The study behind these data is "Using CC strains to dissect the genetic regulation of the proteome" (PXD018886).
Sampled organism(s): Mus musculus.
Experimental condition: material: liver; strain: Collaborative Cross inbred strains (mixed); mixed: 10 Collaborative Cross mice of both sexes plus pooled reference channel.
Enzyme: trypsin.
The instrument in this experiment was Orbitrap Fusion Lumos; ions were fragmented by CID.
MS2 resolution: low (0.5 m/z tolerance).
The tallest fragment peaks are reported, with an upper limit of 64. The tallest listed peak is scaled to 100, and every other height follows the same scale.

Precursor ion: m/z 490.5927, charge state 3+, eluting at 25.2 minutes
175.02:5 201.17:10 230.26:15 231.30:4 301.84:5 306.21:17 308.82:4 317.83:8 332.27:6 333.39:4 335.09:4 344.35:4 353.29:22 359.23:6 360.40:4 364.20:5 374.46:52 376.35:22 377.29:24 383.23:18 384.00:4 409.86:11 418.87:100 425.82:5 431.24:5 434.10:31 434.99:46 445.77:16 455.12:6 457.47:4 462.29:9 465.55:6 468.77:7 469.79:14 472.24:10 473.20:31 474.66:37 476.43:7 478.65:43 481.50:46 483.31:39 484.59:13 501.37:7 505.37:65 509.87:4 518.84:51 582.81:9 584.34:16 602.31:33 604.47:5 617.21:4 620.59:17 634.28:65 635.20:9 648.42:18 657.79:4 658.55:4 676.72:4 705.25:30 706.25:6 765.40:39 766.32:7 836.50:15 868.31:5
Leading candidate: [TMT6plex]-ASLTYAEAQMR (0.99)
PTMs: a TMT 6/10/11-plex tag on the N-terminus | Chemical formula: C60[13C]4H105N16[15N]O20S | Calculated monoisotopic mass: 1468.7547 Da | Explained intensity: 67% | Bond coverage: 8 of 10 | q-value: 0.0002
Assignments: y(1)+ (175.02) | y(2)+ (306.21) | y(5)++ (317.83) | y(6)++ (353.29) | b(5)-H2O++ (374.46) | b(5)++ (383.23) | b(6)-H2O++ (409.86) | b(6)++ (418.87) | y(3)+ (434.10) | y(7)++ (434.99) | a(3)+ (473.20) | b(7)++ (483.31) | parent-H2O+++ (484.59) | b(3)+ (501.37) | y(4)+ (505.37) | b(8)++ (518.84) | b(9)++ (582.81) | b(4)-H2O+ (584.34) | b(4)+ (602.31) | y(5)+ (634.28) | y(5)+ 13C (635.20) | b(10)++ (648.42) | y(6)+ (705.25) | y(6)+ 13C (706.25) | b(5)+ (765.40) | b(5)+ 13C (766.32) | b(6)+ (836.50) | y(7)+ (868.31)